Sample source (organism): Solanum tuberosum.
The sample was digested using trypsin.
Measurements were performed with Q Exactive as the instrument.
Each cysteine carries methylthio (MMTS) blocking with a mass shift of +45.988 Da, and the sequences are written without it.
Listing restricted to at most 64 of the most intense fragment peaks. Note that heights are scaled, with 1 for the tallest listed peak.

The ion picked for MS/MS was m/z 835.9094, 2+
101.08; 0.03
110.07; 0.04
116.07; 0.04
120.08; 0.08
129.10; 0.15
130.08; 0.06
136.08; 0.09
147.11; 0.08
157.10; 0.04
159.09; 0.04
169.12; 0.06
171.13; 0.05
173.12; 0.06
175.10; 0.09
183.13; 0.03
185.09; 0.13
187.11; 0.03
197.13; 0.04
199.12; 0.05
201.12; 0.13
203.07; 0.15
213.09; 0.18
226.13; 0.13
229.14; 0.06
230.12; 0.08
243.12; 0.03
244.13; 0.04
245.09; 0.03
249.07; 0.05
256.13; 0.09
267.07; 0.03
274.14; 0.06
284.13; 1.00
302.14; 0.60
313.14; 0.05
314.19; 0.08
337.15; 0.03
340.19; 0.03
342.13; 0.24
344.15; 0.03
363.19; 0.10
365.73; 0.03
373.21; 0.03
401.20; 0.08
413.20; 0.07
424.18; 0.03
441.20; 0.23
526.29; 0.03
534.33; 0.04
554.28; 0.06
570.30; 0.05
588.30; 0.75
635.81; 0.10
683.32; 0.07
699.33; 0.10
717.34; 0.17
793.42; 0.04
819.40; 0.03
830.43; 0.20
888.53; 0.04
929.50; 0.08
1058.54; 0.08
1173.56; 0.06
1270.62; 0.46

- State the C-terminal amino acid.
  K = lysine.

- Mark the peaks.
  y1 +K	147.11
y3 +SE	363.19
y5 +PQ	588.30
y6 +E	717.34
y7 +I	830.43
y8 +V	929.50
y9 +E	1058.54
y10 +D	1173.56
y11 +P	1270.62
y11++	635.81
b3 +DSV	302.14
b4 +V	401.20
y1-H2O	129.10
y6-H2O	699.33
b3-H2O	284.13
a3	274.14
a4	373.21
internal-SV	187.11
internal-VP	197.13
internal-PDE	342.13
internal-VPDE	441.20
internal-PDEVI	554.28
internal-PDEVIE	683.32

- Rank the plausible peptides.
  DSVVPDEVIEPQSEK, 0.99